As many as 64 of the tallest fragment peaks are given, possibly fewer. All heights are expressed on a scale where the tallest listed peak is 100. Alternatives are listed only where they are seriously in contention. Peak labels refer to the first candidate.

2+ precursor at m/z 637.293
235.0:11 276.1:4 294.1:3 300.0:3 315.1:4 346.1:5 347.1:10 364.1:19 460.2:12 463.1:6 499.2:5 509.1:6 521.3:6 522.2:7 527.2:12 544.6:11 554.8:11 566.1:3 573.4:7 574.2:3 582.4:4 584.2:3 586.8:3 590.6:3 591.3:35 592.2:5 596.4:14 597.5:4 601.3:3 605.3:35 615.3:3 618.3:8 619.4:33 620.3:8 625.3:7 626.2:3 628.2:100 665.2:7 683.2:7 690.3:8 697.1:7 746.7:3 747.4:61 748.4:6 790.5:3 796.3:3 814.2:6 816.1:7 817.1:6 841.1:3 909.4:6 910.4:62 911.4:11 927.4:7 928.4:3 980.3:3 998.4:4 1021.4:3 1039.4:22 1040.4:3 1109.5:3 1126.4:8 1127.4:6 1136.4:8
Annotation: 235.0 b2, 276.1 y2, 346.1 b3-H2O, 347.1 y3, 364.1 b3, 460.2 y4, 509.1 b4-H2O, 527.2 b4, 554.8 y10-H2O++, 566.1 b5-H2O, 584.2 b5, 591.3 y5, 592.2 y5 M+1, 628.2 parent-H2O++, 665.2 b6-H2O, 683.2 b6, 690.3 y6, 747.4 y7, 748.4 y7 M+1, 796.3 b7-H2O, 814.2 b7, 909.4 b8-H2O, 910.4 y8, 911.4 y8 M+1, 927.4 b8, 928.4 b8 M+1, 980.3 b9-H2O, 998.4 b9, 1021.4 y9-H2O, 1039.4 y9, 1040.4 y9 M+1, 1126.4 y10, 1127.4 b10
Likeliest peptide: M(+15.99)SEYGVMLAEK, 99%
Chemical formula: C54H88N12O19S2; Matched intensity: 68%; Bond coverage: 10 of 10; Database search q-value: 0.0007; Residues the ladder does not order: none

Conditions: Peptides were produced with trypsin as the protease. Fragment spectra were generated by CID and measured on LTQ Orbitrap Velos. The fragment scans are low resolution (about ±0.5 m/z).